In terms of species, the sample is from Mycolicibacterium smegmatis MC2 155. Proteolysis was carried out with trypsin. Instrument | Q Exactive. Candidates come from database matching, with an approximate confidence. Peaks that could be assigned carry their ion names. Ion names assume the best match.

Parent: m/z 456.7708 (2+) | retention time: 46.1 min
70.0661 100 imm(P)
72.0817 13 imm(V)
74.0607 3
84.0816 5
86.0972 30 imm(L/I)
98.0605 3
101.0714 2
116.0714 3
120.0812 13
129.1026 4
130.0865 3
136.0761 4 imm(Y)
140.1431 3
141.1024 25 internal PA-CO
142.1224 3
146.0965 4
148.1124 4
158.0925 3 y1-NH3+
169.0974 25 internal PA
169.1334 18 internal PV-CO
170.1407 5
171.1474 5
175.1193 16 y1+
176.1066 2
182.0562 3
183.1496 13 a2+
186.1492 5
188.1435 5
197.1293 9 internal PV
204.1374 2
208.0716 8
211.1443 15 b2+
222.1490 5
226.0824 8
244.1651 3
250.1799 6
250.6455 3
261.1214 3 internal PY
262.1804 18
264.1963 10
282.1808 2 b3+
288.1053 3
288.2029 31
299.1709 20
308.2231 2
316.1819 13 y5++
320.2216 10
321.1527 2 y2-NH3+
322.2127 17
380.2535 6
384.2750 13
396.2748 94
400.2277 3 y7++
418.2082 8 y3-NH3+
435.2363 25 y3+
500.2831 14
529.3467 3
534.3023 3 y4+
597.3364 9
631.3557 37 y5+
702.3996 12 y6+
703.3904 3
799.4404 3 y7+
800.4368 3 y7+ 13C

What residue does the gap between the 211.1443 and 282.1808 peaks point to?
Delta = 71.0365; match: alanine (A) (residue mass 71.0371).

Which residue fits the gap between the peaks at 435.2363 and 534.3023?
Gap of 99.0660 observed, consistent with residue mass 99.0684 for valine (V).

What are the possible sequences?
{"LPAPVPYR": 0.99}